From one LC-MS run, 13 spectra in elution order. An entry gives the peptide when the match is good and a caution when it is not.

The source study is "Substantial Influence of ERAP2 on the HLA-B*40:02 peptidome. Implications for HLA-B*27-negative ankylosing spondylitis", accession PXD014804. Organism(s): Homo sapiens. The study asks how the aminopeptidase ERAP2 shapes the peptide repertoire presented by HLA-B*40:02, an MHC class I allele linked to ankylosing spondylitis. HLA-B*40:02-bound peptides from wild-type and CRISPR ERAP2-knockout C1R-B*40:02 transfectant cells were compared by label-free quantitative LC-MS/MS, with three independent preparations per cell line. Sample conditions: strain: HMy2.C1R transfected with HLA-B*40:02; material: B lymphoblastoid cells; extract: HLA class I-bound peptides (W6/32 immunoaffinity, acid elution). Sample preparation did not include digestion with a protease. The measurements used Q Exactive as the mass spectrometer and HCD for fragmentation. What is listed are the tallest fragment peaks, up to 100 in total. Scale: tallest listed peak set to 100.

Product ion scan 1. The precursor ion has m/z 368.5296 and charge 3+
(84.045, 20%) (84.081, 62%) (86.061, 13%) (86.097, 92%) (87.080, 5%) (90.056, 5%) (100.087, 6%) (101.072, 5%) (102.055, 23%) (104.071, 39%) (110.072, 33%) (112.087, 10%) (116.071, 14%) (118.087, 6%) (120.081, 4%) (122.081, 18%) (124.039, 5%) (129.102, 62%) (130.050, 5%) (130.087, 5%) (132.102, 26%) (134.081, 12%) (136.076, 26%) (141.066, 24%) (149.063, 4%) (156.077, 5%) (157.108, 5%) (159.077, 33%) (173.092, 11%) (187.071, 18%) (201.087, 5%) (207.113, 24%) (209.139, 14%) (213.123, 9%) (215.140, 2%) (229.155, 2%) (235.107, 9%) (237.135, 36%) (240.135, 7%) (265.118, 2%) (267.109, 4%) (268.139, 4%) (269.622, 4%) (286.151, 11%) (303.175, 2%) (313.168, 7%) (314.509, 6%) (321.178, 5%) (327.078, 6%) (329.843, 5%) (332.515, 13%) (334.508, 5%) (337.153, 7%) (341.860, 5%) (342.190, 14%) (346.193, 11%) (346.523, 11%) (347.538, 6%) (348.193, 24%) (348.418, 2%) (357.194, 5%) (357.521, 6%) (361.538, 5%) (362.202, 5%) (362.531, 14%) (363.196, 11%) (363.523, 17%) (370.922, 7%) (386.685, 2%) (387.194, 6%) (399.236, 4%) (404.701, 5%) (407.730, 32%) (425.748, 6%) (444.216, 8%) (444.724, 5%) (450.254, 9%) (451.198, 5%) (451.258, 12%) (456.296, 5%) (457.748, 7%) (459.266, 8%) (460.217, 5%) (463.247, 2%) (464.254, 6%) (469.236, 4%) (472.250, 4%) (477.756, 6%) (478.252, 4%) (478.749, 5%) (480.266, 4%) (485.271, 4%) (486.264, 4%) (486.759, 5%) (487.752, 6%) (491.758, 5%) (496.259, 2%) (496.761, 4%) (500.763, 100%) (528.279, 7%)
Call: unassigned

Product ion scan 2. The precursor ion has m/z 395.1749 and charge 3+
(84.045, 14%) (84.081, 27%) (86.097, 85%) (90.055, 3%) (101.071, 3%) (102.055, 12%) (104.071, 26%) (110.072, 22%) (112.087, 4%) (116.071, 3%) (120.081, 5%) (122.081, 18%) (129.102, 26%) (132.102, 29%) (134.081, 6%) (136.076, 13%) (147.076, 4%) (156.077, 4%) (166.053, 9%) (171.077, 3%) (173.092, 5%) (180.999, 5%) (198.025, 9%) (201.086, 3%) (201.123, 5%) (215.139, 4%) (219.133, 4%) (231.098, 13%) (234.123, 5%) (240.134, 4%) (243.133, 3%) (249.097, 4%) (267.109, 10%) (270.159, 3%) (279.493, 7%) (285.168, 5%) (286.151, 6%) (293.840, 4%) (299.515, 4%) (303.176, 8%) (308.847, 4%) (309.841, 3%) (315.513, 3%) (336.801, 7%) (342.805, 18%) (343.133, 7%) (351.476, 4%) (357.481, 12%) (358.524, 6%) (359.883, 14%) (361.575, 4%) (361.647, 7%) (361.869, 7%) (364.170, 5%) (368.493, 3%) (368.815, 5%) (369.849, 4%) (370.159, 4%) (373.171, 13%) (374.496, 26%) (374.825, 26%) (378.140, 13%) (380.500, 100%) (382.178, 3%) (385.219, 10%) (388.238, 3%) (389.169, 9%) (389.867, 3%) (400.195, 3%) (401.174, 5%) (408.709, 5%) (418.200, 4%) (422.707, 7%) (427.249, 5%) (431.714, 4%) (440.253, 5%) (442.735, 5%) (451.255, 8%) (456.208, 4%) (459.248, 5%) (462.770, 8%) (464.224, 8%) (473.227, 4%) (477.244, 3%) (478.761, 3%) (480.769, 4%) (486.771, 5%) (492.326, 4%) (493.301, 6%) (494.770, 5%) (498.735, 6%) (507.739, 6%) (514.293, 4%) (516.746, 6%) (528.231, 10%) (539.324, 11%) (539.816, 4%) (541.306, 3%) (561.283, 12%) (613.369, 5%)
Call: unassigned

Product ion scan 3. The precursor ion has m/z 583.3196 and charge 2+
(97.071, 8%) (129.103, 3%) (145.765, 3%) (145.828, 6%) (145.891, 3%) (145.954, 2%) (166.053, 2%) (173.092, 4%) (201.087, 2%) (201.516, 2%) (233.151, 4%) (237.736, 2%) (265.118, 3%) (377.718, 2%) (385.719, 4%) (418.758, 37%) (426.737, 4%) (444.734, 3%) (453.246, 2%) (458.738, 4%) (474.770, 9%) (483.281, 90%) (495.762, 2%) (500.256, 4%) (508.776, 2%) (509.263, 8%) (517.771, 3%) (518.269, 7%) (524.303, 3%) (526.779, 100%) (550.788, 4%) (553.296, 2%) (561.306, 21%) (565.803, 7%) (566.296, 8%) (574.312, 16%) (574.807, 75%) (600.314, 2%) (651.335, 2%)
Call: not identified

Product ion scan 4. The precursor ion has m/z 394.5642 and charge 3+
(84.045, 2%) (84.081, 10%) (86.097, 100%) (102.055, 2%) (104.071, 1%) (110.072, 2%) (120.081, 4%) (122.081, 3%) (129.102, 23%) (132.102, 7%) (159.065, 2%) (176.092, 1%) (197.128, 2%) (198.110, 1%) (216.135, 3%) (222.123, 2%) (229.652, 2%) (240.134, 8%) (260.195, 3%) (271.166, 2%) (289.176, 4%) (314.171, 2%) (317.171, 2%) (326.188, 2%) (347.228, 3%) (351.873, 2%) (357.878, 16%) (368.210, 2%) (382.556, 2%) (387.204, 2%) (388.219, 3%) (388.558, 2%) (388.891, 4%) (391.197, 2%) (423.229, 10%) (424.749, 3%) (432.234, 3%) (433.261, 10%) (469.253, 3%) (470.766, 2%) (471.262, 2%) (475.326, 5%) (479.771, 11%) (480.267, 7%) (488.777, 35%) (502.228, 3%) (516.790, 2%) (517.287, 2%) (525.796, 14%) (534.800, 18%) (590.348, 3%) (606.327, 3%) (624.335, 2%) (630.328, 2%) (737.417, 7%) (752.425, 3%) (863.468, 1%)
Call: unassigned

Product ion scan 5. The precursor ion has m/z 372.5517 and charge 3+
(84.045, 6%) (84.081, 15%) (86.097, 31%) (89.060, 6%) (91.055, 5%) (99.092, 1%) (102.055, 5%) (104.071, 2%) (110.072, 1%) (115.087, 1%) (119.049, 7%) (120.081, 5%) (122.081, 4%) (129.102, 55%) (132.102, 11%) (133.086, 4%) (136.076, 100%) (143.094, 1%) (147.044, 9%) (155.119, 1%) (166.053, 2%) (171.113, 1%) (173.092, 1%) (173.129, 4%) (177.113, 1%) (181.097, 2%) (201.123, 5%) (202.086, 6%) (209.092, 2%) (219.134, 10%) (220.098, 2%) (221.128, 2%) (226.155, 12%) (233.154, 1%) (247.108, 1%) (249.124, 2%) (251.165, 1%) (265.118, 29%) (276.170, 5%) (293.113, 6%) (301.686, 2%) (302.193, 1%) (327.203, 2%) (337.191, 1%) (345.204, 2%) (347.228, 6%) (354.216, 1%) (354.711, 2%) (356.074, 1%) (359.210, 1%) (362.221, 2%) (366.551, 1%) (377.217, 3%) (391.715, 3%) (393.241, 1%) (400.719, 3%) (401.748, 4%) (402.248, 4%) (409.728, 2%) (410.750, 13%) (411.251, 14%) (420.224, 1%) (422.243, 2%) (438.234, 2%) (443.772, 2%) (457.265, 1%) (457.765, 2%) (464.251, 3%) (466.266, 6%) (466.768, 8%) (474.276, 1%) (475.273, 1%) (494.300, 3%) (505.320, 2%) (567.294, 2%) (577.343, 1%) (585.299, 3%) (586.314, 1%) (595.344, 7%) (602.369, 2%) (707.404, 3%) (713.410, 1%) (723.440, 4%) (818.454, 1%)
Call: unidentified

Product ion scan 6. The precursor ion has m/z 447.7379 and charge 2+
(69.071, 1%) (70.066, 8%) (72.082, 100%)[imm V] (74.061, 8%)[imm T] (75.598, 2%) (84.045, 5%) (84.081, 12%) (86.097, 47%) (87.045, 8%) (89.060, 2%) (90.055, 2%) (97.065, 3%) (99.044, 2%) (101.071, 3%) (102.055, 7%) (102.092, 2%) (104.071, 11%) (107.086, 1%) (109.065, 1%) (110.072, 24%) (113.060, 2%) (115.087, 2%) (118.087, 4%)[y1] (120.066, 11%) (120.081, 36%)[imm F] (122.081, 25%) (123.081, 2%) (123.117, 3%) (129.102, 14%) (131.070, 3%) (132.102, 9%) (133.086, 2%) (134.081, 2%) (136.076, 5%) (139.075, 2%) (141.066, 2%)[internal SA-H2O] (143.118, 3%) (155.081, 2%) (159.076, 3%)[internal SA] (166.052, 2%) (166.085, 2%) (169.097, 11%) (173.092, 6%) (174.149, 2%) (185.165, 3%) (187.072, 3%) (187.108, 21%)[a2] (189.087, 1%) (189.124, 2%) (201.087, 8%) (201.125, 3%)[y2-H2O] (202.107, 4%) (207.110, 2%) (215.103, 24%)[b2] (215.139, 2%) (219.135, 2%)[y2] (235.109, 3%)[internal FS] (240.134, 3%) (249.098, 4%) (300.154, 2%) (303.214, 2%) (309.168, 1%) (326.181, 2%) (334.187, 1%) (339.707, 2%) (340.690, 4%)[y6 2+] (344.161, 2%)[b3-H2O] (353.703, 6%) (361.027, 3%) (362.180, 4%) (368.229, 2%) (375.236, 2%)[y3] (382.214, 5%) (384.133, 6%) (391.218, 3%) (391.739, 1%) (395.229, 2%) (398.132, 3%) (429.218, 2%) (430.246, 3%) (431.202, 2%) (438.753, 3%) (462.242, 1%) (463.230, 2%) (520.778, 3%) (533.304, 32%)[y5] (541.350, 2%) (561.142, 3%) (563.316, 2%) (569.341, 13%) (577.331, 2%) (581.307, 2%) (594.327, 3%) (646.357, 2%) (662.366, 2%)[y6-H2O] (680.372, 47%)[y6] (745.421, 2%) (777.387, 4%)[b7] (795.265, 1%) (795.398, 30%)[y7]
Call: VDFSARTV (prob. 90%)
Mods: none
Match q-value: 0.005

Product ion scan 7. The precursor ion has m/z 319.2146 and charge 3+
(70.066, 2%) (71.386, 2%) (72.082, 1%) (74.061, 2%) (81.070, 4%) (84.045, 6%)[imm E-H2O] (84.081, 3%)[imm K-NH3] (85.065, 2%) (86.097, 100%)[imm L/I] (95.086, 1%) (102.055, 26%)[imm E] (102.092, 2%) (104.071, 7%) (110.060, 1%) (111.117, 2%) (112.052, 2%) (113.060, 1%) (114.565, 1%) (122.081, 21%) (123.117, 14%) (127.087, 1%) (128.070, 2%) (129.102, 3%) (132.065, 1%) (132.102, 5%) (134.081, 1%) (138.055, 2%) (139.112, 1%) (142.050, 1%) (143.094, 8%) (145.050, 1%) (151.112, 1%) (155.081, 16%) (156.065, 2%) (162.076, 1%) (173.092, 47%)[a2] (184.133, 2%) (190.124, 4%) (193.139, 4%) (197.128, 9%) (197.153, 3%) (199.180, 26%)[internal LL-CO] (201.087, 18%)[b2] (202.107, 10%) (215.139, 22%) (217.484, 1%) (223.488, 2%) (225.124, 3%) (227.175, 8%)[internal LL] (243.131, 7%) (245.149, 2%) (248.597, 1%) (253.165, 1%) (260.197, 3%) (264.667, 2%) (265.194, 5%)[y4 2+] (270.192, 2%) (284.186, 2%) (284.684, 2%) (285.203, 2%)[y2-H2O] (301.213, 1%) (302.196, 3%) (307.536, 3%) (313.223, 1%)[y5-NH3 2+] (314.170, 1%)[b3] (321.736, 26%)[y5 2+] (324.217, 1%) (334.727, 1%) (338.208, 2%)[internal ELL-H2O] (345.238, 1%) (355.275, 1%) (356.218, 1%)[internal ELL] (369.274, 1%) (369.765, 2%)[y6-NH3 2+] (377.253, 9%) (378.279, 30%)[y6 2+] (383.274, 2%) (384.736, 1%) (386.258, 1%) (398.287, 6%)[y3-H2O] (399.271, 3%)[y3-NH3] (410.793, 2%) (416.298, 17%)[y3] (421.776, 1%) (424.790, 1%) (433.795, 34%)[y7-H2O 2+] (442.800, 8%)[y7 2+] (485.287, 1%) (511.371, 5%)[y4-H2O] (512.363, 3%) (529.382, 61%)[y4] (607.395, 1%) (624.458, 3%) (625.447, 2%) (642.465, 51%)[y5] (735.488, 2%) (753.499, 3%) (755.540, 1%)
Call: AELLILKR (prob. 95%)
Mods: none
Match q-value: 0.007

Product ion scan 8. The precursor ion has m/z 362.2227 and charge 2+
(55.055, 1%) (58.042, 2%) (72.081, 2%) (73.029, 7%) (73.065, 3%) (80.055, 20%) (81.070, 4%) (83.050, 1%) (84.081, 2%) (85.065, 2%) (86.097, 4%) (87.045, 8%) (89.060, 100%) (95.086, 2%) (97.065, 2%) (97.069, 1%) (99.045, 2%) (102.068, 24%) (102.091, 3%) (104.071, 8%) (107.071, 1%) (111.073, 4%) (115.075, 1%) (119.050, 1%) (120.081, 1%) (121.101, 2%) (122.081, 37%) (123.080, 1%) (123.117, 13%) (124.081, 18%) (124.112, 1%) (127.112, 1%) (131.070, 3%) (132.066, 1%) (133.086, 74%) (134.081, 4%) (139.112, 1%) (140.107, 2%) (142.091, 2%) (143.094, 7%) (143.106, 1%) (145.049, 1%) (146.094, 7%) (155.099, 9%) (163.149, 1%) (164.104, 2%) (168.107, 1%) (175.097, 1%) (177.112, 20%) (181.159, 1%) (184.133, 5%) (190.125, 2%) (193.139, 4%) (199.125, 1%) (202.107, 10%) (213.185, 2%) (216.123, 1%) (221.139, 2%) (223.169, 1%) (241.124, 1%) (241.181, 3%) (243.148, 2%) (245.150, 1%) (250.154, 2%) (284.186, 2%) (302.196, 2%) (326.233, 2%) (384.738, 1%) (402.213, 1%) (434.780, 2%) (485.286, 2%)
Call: none found

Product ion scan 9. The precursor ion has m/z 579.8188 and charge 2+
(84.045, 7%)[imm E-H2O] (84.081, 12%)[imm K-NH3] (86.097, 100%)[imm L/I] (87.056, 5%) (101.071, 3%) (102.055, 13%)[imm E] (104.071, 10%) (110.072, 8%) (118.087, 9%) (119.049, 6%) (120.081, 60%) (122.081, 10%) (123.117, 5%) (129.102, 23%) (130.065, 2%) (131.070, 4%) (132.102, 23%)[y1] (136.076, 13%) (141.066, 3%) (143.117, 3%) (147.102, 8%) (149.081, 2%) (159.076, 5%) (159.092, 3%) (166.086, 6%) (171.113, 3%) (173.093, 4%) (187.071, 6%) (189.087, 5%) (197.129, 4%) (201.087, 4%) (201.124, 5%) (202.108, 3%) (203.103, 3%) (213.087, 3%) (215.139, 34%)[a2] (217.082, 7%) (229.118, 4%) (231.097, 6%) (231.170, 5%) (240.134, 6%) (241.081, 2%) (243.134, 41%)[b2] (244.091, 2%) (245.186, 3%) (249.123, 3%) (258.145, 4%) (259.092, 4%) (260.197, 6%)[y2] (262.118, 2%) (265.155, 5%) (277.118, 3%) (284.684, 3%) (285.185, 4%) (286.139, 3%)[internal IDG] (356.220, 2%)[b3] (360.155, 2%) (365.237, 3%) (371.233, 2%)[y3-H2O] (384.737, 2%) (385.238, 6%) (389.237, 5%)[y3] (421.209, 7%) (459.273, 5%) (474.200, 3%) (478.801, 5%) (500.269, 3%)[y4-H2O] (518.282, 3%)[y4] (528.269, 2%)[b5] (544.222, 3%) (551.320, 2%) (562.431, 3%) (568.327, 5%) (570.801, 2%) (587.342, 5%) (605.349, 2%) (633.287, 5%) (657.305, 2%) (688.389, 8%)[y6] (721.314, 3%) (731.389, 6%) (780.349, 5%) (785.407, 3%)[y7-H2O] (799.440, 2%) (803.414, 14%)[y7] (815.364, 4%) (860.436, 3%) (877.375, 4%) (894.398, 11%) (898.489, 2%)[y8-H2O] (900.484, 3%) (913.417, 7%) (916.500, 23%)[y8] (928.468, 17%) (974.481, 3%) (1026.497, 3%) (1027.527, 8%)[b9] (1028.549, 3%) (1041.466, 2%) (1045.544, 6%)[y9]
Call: LEIDGLEEKL (prob. 99%)
Mods: none
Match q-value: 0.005
Looks chimeric with: GENEYFRVF (2+), giving y1 166.086, b2 187.071, y2 265.155, y4 568.327, y5 731.389, y6 860.436, y7 974.481

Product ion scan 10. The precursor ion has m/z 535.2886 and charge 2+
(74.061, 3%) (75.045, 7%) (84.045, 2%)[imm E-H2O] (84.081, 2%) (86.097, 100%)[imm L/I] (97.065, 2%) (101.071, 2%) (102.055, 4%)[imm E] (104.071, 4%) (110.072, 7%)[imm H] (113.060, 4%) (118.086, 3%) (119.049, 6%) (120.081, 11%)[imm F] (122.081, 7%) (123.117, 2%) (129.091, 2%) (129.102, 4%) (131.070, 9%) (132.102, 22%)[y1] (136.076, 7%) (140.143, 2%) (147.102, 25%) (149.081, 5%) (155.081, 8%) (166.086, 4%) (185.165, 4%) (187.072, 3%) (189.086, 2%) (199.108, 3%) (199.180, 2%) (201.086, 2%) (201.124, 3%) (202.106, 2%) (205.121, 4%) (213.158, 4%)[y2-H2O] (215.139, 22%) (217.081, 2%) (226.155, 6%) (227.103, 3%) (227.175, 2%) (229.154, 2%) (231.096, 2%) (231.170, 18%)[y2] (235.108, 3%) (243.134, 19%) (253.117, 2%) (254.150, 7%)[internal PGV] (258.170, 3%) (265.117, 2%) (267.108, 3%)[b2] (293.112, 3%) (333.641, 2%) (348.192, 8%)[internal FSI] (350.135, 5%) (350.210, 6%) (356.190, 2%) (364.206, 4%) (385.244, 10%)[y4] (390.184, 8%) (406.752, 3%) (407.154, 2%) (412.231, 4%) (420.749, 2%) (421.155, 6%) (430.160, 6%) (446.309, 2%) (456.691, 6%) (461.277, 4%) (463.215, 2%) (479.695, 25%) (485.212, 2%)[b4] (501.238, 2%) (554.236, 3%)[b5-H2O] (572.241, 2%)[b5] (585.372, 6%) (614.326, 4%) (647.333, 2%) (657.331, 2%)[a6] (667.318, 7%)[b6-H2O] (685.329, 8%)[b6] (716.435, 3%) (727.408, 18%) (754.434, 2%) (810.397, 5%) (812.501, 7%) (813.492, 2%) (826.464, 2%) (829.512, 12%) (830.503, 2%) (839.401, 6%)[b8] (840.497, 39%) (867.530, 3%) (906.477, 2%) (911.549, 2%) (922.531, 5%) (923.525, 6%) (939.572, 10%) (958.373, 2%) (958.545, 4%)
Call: HEAFSIPGVL (prob. 90%)
Mods: none
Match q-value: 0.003

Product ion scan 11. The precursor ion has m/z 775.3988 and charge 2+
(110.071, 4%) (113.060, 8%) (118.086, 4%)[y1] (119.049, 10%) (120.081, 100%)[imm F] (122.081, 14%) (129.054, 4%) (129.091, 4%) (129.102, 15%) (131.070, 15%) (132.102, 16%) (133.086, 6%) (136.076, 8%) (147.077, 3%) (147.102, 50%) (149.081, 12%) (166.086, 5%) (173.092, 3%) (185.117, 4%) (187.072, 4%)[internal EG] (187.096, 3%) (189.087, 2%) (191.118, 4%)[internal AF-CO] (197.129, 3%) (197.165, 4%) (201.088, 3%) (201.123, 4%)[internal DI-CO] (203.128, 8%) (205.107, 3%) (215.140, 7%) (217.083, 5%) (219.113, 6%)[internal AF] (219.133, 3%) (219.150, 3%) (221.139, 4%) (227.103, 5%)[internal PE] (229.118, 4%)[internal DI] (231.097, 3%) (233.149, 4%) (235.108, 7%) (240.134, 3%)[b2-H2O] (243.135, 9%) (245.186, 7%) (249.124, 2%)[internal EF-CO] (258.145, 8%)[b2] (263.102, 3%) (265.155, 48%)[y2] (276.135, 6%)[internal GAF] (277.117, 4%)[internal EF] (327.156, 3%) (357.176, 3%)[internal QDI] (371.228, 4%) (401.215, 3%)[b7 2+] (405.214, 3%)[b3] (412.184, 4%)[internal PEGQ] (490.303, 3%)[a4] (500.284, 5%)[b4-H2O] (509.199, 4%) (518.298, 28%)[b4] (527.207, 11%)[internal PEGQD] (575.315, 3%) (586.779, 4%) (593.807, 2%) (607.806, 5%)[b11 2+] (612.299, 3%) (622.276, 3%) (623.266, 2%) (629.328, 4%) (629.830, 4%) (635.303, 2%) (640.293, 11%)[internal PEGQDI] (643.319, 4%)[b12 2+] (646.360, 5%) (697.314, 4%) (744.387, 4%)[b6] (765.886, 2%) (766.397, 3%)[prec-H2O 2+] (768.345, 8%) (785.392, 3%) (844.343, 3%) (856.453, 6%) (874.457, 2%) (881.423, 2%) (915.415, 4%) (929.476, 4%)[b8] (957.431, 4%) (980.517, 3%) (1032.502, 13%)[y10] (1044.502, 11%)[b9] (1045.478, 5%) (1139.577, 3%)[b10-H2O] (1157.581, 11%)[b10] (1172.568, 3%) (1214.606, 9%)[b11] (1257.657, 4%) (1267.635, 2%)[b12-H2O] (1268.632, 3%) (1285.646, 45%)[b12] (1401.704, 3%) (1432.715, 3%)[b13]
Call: KEFLPEGQDIGAFV (prob. 99%)
Mods: none
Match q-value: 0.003

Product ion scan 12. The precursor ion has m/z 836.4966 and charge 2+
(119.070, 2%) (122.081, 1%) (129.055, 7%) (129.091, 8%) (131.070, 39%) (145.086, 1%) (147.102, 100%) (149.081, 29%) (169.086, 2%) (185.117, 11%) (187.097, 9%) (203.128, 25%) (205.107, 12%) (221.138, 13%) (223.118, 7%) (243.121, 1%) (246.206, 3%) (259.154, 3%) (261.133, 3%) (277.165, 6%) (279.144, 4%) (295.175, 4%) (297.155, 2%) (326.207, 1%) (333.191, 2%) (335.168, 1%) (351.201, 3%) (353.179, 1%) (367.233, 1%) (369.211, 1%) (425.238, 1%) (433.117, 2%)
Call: no peptide assigned

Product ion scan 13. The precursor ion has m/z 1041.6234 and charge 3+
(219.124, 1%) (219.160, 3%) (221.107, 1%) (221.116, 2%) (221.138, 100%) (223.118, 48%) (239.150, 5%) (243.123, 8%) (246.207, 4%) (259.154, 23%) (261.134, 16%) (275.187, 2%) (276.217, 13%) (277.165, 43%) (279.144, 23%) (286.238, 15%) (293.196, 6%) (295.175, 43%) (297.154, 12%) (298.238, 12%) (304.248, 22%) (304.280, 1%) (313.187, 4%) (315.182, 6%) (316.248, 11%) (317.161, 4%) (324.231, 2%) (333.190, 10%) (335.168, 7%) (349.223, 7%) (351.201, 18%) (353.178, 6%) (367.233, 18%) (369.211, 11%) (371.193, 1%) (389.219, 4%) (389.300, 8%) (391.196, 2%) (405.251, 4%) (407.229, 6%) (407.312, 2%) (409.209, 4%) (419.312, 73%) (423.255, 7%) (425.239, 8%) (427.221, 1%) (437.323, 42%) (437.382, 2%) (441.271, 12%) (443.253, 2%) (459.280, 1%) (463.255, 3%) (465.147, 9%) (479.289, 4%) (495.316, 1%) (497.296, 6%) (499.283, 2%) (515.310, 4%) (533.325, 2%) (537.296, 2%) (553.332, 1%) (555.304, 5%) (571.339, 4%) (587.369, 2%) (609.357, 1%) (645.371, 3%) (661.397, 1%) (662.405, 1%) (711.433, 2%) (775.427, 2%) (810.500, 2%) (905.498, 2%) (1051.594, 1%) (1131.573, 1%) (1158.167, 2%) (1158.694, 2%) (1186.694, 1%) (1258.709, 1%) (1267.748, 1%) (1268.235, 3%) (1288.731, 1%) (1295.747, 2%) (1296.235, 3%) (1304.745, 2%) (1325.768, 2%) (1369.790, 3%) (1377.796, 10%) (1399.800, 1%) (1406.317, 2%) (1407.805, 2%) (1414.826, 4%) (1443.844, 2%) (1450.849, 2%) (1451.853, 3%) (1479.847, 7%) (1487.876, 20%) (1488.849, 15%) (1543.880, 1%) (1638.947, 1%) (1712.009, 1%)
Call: no peptide assigned